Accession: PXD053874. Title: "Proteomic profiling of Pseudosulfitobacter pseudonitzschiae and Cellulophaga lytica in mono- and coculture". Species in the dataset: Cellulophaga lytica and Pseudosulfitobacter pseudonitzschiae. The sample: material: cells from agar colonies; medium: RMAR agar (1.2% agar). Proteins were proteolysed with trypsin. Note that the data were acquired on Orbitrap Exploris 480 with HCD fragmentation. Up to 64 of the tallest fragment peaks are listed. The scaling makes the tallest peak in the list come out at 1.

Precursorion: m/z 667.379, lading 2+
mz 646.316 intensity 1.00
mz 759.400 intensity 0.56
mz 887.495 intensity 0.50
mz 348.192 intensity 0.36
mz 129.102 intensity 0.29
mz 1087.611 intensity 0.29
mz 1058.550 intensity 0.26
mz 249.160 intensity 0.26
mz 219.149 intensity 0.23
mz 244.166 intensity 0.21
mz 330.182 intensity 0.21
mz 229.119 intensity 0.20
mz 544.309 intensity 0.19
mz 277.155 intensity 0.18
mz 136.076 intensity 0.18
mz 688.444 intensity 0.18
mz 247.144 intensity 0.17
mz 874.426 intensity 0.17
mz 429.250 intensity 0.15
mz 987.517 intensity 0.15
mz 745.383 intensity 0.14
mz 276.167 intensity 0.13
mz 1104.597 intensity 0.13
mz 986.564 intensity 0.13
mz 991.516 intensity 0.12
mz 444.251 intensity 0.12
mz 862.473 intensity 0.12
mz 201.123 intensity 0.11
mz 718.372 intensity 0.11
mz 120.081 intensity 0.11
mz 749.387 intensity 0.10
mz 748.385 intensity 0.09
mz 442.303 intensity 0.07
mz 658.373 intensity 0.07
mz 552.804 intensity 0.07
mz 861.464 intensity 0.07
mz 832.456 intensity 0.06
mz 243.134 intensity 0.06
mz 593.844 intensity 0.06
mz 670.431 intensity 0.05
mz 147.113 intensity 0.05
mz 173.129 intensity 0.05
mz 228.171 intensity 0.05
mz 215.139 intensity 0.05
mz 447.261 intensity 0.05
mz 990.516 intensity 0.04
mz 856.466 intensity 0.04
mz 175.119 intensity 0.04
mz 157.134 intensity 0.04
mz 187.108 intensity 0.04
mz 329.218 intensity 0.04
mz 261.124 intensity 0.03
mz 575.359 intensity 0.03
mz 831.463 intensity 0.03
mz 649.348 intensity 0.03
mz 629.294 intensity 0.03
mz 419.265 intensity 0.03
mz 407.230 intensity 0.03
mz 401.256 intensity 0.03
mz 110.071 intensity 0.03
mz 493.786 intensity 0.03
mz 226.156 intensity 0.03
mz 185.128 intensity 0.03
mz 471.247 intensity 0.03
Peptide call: FVTVKLPSGETR (confidence 99%)
Mods: none | Molecular formula: C60H100N16O18 | Calculated monoisotopic mass: 1332.7402 Da | Intensity explained: 59% | Bond coverage: 8 of 11 | Source protein: Large ribosomal subunit protein uL2 (rplB, F0REZ5) | Position in protein: 171-182 | Organism: Cellulophaga lytica | Neutral mass: 1332.743 Da
Peaks accounted for:
  646.316 y6
  759.400 y7
  887.495 y8
  348.192 b3
  1087.611 y10
  219.149 a2
  330.182 b3-H2O
  544.309 y10(2+)
  688.444 b6
  247.144 b2
  429.250 b4-H2O
  276.167 y2
  986.564 y9
  444.251 y8(2+)
  201.123 internal-VT
  120.081 immonium F
  442.303 internal-TVKL
  658.373 precursor-H2O(2+)
  593.844 y11(2+)
  670.431 b6-H2O
  173.129 internal-VT-CO
  228.171 internal-VK
  447.261 b4
  175.119 y1
  329.218 internal-TVK
  575.359 b5
  629.294 y6-NH3
  419.265 a4
  493.786 y9(2+)